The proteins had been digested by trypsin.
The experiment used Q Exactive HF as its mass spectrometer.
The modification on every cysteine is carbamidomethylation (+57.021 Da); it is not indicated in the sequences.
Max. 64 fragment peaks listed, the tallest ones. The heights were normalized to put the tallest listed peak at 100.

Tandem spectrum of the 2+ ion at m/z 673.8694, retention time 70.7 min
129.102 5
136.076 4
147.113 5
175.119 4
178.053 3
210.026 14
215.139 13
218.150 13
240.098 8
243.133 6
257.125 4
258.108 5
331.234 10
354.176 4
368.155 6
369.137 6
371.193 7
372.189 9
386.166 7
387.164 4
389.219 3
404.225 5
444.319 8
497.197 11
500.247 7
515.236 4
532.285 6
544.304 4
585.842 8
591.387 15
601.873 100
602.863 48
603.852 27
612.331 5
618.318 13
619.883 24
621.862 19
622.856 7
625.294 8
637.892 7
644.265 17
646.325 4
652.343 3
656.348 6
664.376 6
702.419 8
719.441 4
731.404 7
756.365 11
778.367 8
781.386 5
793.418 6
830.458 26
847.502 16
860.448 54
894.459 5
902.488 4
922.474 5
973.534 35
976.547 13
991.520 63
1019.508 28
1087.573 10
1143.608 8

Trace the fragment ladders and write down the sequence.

A neutral mass of 1345.724 Da follows from the precursor at m/z 673.8694 with charge 2+.

y series, C-terminal end first, starting from the mass of water plus a proton (19.018):
y1 147.113: +128.095 = K
y2 218.150: +71.037 = A
y3 331.234: +113.084 = L/I
y4 444.319: +113.085 = L/I
y5 591.387: +147.068 = F
y6 719.441: +128.054 = Q
y7 847.502: +128.061 = Q
y8 976.547: +129.045 = E
Mass difference, last y ion to MH+: 370.18 = a gap, not read here

The b-ion series, read from the N-terminus, with a start of 1.007 (one proton):
b2 243.133: +242.126 = tentatively E + L/I, or K + N, order unknown
b3 371.193: +128.060 = Q

From these steps alone: [gap 242.126]QEQQFLLAK. Each L may be isoleucine.

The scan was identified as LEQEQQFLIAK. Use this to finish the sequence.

242.126 Da is LE, whose residues add up to 242.127.
Whole peptide: calculated 1345.724 Da, measured 1345.724.

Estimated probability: 0.99
Fragment annotation: {"847.502": "y7", "591.387": "y5", "976.547": "y8", "215.139": "a2", "218.150": "y2", "331.234": "y3", "1087.573": "y9-NH3", "702.419": "y6-NH3", "444.319": "y4", "371.193": "b3", "243.133": "b2", "147.113": "y1", "129.102": "y1-H2O", "719.441": "y6"}